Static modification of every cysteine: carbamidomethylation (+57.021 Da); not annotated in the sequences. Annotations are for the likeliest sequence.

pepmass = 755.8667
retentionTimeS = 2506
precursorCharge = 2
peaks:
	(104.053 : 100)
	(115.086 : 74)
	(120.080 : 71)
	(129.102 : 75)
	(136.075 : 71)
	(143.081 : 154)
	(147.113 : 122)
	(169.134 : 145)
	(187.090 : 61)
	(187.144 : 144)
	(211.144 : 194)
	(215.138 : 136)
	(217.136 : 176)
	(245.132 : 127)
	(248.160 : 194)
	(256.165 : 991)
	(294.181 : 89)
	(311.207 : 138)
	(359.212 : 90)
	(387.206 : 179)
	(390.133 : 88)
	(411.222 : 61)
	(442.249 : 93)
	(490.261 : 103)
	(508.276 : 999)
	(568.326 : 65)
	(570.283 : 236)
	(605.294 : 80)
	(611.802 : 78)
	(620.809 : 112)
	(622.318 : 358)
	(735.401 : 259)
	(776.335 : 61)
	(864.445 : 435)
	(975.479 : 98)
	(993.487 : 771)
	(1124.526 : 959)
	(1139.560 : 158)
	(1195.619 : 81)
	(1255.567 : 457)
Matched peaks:
y4 508.276
b3 256.165
y9 1124.526
y8 993.487
y10 1255.567
y7 864.445
y5 622.318
y6 735.401
y2 248.160
b4 387.206
internal LM-28 217.136
b2 143.081
internal LM 245.132
y1 147.113
y4-18 490.261
imm. M 104.053
y8-18 975.479
a4 359.212
internal MEE 390.133
y5-17 605.294
y1-18 129.102
a2 115.086
imm. Y 136.075
y3 411.222
b7 776.335
Candidates:
#1 AALMMEELNPYTK - 99%
Theoretical neutral mass: 1509.7207 Da | Mass error: -1.3 ppm | Share of listed intensity explained: 80% | Backbone bonds with an ion: 11 of 12 | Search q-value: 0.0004 | Termini: one end was not made by the enzyme

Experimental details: Recorded for this sample: run type: standard; material: synthetic tryptic peptide pool. Instrument used: Orbitrap Fusion ETD. Fragmentation used: HCD. The sample consists of synthetic peptides.